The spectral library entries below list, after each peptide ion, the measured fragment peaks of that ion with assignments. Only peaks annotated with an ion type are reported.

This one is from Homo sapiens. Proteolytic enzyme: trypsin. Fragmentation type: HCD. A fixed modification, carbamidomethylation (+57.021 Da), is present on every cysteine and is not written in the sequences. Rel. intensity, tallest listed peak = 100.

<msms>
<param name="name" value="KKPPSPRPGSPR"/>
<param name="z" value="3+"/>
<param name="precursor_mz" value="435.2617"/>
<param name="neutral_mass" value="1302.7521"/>
<MZ>129.104 175.120 240.172 257.199 349.864 383.723 427.239 429.587 467.256 475.766 513.283 515.289 515.781 524.293 588.341</MZ>
<abundance>15 1 2 3 14 1 2 1 1 15 2 2 9 100 10</abundance>
<ann>"b2++" "y1+" "b2-NH3+" "b2+" "y10+++" "y7++" "y8++" "precursor-NH3+++" "y9-NH3++" "y9++" "y5+" "y10-H2O++" "y10-NH3++" "y10++" "y11++"</ann>
</msms>
ID confidence: 0.99

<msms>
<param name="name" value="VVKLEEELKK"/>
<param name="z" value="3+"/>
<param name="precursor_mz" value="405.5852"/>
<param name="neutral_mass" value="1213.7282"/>
<MZ>129.103 130.087 147.114 171.150 199.146 257.200 275.209 341.258 353.220 370.126 371.232 372.180 388.138 388.294 499.327 501.221 508.806 517.339 558.341 628.371 646.385 757.415 775.424 870.498 888.508</MZ>
<abundance>100 14 18 39 6 4 7 3 4 3 3 5 3 9 4 7 10 5 5 3 8 7 15 8 34</abundance>
<ann>"y1-H2O+" "y1-NH3+" "y1+" "a2+" "b2+" "y2-H2O+" "y2+" "int VKL" "int KLE-H2O" "int EEE-H2O" "int KLE" "int LEE" "int EEE" "y3+" "y4-H2O+" "int LEEE" "y8++" "y4+" "y9++" "y5-H2O+" "y5+" "y6-H2O+" "y6+" "y7-H2O+" "y7+"</ann>
</msms>
ID confidence: 0.99